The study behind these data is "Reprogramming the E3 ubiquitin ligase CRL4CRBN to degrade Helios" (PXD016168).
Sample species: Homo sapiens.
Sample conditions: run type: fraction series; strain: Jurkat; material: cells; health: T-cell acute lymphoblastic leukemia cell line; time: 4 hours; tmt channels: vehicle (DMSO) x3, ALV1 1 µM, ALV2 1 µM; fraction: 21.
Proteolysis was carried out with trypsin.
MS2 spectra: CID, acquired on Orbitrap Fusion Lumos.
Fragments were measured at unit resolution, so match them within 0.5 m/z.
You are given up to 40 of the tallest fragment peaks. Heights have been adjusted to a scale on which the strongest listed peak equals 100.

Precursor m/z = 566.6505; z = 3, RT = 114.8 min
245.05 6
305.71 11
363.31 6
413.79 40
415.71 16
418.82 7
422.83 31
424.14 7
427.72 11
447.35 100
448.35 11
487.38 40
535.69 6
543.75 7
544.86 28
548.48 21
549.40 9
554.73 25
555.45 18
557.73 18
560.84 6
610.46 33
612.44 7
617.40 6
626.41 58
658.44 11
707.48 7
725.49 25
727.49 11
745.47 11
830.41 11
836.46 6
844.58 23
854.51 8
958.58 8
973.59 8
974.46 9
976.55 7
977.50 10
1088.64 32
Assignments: 447.35 (y2), 610.46 (y3), 305.71 (y3++), 725.49 (y4), 363.31 (y4++), 854.51 (y5), 427.72 (y5++), 658.44 (b4), 745.47 (b5), 844.58 (b6), 422.83 (b6++), 973.59 (b7), 487.38 (b7++), 1088.64 (b8), 544.86 (b8++), 626.41 (b9++), 707.48 (y4-H2O), 836.46 (y5-H2O), 418.82 (y5-H2O++), 727.49 (b5-H2O), 413.79 (b6-H2O++), 617.40 (b9-H2O++), 560.84 (precursor-H2O+++), 448.35 (y2 M+1)
Best match: (tmt)-LDVTSVEDYK(tmt)A
Estimated confidence: very strong, 99%
Alternatives: n/a
Formula: C70[13C]8H126N14[15N]2O25
Bond coverage: 6 of 10
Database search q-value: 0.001
Protein match: T-complex protein 1 subunit epsilon (CCT5, P48643)
Residues: 266-276
Precursor neutral mass: 1696.930 Da
Stretches of unproven order: L1-T4, K10-A11